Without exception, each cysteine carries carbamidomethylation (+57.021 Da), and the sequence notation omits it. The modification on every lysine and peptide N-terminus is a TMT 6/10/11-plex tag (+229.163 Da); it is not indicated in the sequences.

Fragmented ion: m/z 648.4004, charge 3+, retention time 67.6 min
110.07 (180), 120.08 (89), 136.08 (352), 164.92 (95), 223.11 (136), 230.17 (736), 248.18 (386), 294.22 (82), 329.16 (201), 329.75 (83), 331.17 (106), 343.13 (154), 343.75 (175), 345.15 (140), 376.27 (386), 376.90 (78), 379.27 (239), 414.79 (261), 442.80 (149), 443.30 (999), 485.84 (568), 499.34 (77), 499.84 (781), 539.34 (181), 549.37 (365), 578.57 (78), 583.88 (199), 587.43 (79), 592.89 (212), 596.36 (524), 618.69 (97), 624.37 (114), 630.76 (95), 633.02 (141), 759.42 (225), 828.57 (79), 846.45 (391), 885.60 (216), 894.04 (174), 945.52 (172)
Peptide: KVAAGIVSYGYK
Chance of being right: 0.99
Error: -3.4 ppm; Matched intensity: 68%; Bond coverage: 11 of 11; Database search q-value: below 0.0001; Source protein: Granzyme B(G,H) (Gzmb, P04187); Residues: 211-222; Neutral mass: 1942.179 Da; Order not shown by the fragments: none
Ion assignments:
ion	m/z
imm Y	136.08
cleaved tag	230.17
b1^2	294.22
b2^2	343.75
y1	376.27
b3^2	379.27
b4^2	414.79
b5^2	443.30
b6^2	499.84
y2	539.34
b7^2	549.37
b8-H2O^2	583.88
b1	587.43
b8^2	592.89
y3	596.36
y4	759.42
b4	828.57
y5	846.45
b5	885.60
y6	945.52

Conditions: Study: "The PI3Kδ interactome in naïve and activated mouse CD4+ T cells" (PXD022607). Species of origin: Mus musculus. Affinity purification of biotin-tagged PI3K p110δ from primary mouse CD4+ T cells, compared with control purifications from BirA-only mice, identifies the p110δ interactome. Purifications from unstimulated and TCR-stimulated cells were compared, and the interactome of naïve CD4+ T cells was compared with that of IL-2-expanded T cell blasts. Three independent experiments were TMT10plex-labelled and pooled. Sample details: material: CD4+ T cell blasts; extract: streptavidin affinity purification; mixed: p110δ-AviTag vs control pull-down, unstimulated vs TCR-stimulated. Digested with trypsin. Instrument and fragmentation method: Q Exactive Plus, HCD.